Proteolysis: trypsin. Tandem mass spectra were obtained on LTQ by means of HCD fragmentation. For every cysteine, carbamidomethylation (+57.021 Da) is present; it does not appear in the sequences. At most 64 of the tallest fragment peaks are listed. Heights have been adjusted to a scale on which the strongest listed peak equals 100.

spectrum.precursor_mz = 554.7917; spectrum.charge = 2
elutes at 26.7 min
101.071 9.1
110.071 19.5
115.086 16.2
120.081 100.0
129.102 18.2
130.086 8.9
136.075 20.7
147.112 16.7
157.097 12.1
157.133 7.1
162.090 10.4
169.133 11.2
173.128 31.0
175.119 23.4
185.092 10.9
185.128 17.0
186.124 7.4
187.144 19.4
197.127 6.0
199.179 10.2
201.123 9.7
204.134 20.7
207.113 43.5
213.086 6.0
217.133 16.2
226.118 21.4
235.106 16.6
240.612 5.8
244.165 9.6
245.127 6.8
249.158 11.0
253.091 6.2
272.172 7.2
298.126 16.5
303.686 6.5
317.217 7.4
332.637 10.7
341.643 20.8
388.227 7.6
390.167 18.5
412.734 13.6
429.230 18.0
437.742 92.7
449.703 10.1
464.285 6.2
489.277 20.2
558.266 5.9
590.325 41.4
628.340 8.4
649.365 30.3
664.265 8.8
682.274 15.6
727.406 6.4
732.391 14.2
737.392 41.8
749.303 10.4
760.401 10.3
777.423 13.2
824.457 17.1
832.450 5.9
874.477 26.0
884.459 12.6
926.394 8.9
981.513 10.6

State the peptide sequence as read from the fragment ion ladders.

Precursor record: m/z 554.7917 | charge 2+ | neutral mass 1107.569 Da.

y series | from C-terminus | start H2O + H+ (19.018):
y1 147.112: +128.094 = K
y2 204.134: +57.022 = G
y3 317.217: +113.083 = L/I
y4 464.285: +147.068 = F
y6 649.365: +185.080 = a gap that fits A + N, or G + Q (order open)
y7 777.423: +128.058 = Q
y8 874.477: +97.054 = P
Beyond the last y ion, up to the whole peptide (MH+): 234.10 = a gap that fits A + Y, or F + S, or H + P (order open)

What the steps support is <gap 234.10>PQ<gap 185.080>FLGK; they leave the rest open. Leu and Ile weigh the same, so both are written L.

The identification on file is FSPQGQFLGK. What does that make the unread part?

FS accounts for the 234.10 gap (calc. 234.100).
GQ accounts for the 185.080 gap (calc. 185.080).
Its calculated mass is 1107.571 Da, and the precursor gives 1107.569.

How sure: very high, 99%
Fragment ions: 147.112 (y1), 204.134 (y2), 317.217 (y3), 464.285 (y4), 649.365 (y6), 777.423 (y7), 874.477 (y8), 437.742 (y8²⁺), 235.106 (b2), 129.102 (y1-H2O), 130.086 (y1-NH3), 186.124 (y2-H2O), 760.401 (y7-NH3), 429.230 (y8-NH3²⁺), 207.113 (a2), 558.266 (internal-PQGQF), 101.071 (Imm-Q), 120.081 (Imm-F)